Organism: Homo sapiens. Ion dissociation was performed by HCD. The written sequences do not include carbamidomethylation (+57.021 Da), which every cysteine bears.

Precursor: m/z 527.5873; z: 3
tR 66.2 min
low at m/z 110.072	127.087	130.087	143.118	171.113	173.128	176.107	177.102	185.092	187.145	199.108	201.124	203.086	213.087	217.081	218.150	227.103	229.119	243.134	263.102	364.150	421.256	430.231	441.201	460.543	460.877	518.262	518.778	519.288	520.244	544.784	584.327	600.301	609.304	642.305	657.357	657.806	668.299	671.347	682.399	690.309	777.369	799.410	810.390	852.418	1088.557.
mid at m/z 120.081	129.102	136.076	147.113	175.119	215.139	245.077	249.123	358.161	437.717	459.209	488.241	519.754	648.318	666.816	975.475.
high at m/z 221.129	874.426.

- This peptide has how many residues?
  The peptide has 13 residues.

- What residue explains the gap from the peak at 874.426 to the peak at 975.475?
  gap=101.049; residue=threonine (T); residue mass=101.048

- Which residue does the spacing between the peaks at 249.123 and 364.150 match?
  The gap amounts to 115.027; the matching residue is aspartate (D) at residue mass 115.027.

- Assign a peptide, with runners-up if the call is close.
  TFDQ(deam)LTPEESKER
Confidence: 0.99

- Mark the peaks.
  Imm-F 120.081
int(TP-CO) 171.113
y1+ 175.119
int(LT-CO) 187.145
int(TP) 199.108
int(LT) 215.139
int(ES) 217.081
a2+ 221.129
int(PE) 227.103
int(Q(deam)L) 243.134
int(DQ(deam)) 245.077
b2+ 249.123
int(FD) 263.102
int(DQ(deam)L) 358.161
b3+ 364.150
y7++ 437.717
int(DQ(deam)LT) 459.209
y8++ 488.241
y4+ 519.288
y9++ 544.784
y10-H2O++ 600.301
y10++ 609.304
y11-H2O++ 657.806
y11++ 666.816
y6+ 777.369
y7+ 874.426
y8+ 975.475
y9+ 1088.557

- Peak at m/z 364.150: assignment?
  m/z 364.150 is identified as b3+, representing the first 3 residues (TFD), charge 1+.